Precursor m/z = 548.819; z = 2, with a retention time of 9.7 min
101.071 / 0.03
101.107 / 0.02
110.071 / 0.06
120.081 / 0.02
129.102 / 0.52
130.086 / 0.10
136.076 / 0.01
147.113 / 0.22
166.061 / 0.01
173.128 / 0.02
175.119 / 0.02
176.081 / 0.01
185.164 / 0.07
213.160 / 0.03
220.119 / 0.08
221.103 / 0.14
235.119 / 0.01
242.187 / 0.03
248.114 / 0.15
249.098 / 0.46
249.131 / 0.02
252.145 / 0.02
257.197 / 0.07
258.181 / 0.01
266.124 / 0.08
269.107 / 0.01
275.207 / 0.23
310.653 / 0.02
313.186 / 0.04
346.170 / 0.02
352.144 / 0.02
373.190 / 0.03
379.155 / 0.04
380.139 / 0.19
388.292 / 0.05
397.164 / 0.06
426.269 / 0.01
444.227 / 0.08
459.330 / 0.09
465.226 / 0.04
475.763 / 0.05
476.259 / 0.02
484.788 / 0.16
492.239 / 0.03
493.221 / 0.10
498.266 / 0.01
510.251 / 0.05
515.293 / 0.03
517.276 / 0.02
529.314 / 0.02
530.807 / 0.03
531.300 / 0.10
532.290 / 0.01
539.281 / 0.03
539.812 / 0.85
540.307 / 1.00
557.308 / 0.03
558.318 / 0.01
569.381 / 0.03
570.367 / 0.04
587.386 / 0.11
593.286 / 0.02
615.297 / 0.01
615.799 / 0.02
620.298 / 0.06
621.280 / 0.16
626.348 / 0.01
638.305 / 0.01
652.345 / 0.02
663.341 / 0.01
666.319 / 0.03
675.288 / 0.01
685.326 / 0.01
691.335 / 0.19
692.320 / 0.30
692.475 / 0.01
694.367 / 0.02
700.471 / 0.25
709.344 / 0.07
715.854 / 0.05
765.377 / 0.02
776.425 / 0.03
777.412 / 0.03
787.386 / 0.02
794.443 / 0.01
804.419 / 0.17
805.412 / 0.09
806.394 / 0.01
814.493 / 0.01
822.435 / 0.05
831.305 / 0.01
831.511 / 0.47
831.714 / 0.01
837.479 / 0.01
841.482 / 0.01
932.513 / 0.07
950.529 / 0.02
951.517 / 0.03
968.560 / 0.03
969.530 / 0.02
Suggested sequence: QHMLQAIKK, confident, 99%
Modified residues: none
Explained intensity: 83%
Bonds covered: 8 of 8
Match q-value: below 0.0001
Taxon: Akkermansia muciniphila
Residues whose order the peaks leave open: none
Annotated peaks:
101.071	a1
101.107	immonium K
110.071	immonium H
129.102	y1-H2O
130.086	y1-NH3
147.113	y1
242.187	internal IK
248.114	b2-H2O
249.098	b2-NH3
257.197	y2-H2O
258.181	y2-NH3
266.124	b2
269.107	internal HM
275.207	y2
310.653	b5-H2O^2+
313.186	internal LQA
346.170	b6-H2O^2+
373.190	internal MLQ
379.155	b3-H2O
380.139	b3-NH3
388.292	y3
397.164	b3
426.269	internal LQAI
444.227	internal MLQA
459.330	y4
475.763	b8^2+
484.788	y8^2+
492.239	b4-H2O
493.221	b4-NH3
510.251	b4
539.812	precursor-H2O^2+
540.307	precursor-NH3^2+
570.367	y5-NH3
587.386	y5
620.298	b5-H2O
621.280	b5-NH3
638.305	b5
691.335	b6-H2O
692.320	b6-NH3
700.471	y6
709.344	b6
804.419	b7-H2O
814.493	y7-NH3
822.435	b7
831.511	y7
932.513	b8-H2O
950.529	b8
968.560	y8

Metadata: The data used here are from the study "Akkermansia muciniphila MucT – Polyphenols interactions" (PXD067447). This one is from Akkermansia muciniphila ATCC BAA-835. Recorded for this sample: strain: MucT (ATCC BAA-835); material: cells; medium: basal medium; treatment: vehicle control; time: 21 h. Proteins were subjected to digestion with trypsin. Instrument: Orbitrap Exploris 480; fragmentation: HCD.